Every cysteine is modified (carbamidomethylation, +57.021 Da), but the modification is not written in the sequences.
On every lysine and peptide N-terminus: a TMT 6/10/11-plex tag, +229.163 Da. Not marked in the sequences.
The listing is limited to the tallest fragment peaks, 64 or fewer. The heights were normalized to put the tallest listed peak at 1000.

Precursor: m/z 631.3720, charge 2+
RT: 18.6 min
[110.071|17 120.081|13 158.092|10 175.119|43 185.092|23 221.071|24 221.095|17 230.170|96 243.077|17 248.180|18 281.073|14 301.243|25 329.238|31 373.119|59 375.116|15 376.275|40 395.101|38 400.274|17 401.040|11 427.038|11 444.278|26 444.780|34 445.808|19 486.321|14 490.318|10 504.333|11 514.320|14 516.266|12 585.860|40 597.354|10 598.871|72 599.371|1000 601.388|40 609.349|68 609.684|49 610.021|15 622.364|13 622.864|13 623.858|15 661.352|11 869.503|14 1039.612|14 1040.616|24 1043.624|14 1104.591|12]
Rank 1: VANM[+15.9949]PGAK
Estimated probability: 85%
Chemical formula: C49[13C]8H98N12[15N]2O15S; Calculated mass: 1260.7266 Da; Mass error: +2.3 ppm; Observed mass: 1260.729 Da; Peptide ends: one end was not made by the enzyme; Residues the ladder does not order: G6-A7
Marked peaks:
prec-CH4SO++ 599.371
cleaved tag 230.170
y4 601.388
y1 376.275
b1 329.238
a1 301.243
b2 400.274
b3 514.320
a3 486.321
y7-CH4SO 869.503
prec-H2O++ M+1 622.864
prec-H2O++ 622.364
b4 661.352
y3 504.333
b4-CH4SO 597.354

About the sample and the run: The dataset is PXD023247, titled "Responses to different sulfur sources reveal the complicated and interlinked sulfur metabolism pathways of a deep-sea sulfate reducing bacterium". Taxonomy: Oceanidesulfovibrio marinus. Recorded for this sample: run type: fraction series; strain: CS1; material: cells. Digestion of the proteins employed trypsin. Spectra from Q Exactive Plus, fragmentation method HCD.